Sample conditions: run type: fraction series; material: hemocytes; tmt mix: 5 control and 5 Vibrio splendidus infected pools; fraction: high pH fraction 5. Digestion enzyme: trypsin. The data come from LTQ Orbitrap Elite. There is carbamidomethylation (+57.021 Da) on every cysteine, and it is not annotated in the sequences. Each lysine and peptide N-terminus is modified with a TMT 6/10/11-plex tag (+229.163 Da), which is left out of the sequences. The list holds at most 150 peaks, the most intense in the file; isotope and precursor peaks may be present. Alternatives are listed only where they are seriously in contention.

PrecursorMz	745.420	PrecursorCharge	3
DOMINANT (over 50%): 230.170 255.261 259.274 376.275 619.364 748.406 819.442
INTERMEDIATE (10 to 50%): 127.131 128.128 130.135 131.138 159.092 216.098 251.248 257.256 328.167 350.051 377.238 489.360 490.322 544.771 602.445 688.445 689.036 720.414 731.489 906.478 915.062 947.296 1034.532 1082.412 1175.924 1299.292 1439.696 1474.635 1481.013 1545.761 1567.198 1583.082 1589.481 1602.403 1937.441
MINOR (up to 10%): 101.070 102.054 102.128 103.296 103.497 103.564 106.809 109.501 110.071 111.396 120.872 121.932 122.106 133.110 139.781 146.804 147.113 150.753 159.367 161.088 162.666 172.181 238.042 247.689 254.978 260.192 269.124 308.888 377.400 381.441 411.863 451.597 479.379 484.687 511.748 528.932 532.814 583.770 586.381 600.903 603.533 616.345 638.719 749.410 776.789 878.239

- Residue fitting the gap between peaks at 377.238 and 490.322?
  The spacing comes out at 113.084. That corresponds to leucine or isoleucine (L/I), residue mass 113.084.

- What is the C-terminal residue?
  Lysine (K).

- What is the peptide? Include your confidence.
  FLEEASQNNLQELLK, probability 99%

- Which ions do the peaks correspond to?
    376.275 y1
  489.360 y2
  602.445 y3
  731.489 y4
  377.238 b1
  490.322 b2
  619.364 b3
  748.406 b4
  819.442 b5
  906.478 b6
  1034.532 b7
  720.414 a4
  101.070 immonium Q
  102.054 immonium E
  230.170 intact tag
  127.131 tag reporter
  128.128 tag reporter
  130.135 tag reporter
  131.138 tag reporter
  749.410 b4 isotope